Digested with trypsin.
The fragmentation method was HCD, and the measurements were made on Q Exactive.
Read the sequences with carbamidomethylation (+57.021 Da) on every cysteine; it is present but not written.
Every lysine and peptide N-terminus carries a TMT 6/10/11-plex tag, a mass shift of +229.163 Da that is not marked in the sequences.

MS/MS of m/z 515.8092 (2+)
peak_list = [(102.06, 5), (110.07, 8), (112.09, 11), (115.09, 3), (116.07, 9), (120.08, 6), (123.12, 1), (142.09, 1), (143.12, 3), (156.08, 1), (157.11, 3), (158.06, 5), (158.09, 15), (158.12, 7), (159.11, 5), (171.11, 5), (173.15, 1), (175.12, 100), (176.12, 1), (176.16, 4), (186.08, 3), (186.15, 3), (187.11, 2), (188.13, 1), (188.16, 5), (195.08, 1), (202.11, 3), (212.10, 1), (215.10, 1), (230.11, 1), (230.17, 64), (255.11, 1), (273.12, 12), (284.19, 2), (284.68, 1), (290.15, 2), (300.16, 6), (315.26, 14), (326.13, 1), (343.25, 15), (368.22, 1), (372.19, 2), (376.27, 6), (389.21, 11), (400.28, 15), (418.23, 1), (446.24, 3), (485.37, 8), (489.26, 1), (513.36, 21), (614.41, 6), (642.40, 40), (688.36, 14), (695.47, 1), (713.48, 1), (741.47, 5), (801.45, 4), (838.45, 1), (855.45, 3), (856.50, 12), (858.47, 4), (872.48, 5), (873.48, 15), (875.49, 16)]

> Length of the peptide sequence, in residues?
It has 7 residues.

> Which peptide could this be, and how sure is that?
1. IGLEVDR, 99%

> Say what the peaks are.
- imm. E, 102.06
- imm. R-NH3, 112.09
- GL-CO internal, 143.12
- y1-H2O, 157.11
- y1-NH3, 158.09
- GL internal, 171.11
- y1, 175.12
- VD-CO internal, 187.11
- VD internal, 215.10
- cleaved tag, 230.17
- y2-NH3, 273.12
- y2, 290.15
- GLE internal, 300.16
- a1, 315.26
- b1, 343.25
- y3-NH3, 372.19
- y3, 389.21
- b2, 400.28
- a3, 485.37
- b3, 513.36
- a4, 614.41
- b4, 642.40
- y6, 688.36
- a5, 713.48
- b5, 741.47
- b6, 856.50

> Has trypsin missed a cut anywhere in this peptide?
None were missed.

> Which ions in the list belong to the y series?
y1, y2, y3 and y6.

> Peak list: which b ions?
b1, b2, b3, b4, b5 and b6.